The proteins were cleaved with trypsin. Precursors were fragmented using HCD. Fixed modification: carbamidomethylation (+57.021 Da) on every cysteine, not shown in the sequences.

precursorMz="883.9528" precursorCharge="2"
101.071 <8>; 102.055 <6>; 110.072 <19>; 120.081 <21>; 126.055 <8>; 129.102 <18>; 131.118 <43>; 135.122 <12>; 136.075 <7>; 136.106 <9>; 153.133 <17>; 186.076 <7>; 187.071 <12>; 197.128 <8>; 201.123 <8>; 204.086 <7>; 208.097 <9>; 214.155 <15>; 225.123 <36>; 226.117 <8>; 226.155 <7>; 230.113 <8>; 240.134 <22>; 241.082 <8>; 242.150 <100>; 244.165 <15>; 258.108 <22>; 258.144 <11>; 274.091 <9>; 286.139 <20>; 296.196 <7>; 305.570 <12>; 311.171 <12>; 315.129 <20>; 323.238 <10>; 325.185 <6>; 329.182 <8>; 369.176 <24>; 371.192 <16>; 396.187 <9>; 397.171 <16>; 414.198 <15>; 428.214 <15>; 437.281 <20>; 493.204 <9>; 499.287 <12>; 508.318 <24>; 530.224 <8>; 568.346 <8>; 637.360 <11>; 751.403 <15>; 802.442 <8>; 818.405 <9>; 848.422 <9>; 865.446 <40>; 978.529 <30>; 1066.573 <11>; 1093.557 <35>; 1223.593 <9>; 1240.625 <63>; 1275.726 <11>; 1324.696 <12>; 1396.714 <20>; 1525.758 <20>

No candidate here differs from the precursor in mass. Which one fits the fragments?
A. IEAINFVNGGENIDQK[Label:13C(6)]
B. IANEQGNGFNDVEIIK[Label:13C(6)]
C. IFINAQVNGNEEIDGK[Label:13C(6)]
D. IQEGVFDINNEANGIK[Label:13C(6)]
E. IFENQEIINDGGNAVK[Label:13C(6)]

D, that is, IQEGVFDINNEANGIK[Label:13C(6)].

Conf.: 99%
Peak assignments: b2+ 242.150, y11+ 1240.625, y8+ 865.446, b2-NH3+ 225.123, y10+ 1093.557, y9+ 978.529, y5+ 508.318, internal-QE 258.108, Imm-F 120.081, y13+ 1396.714, internal-QEG 315.129, y4+ 437.281, internal-EGV 286.139, y14+ 1525.758, y1+ 153.133, b3+ 371.192, b4+ 428.214, internal-QEGV 414.198, a2+ 214.155, y7+ 751.403, internal-EG 187.071, y1-H2O+ 135.122, y6+ 637.360, y3+ 323.238, y8-NH3+ 848.422, y11-NH3+ 1223.593, y15-H2O++ 818.405, y1-NH3+ 136.106, Imm-Q 101.071, internal-QE-CO 230.113, Imm-E 102.055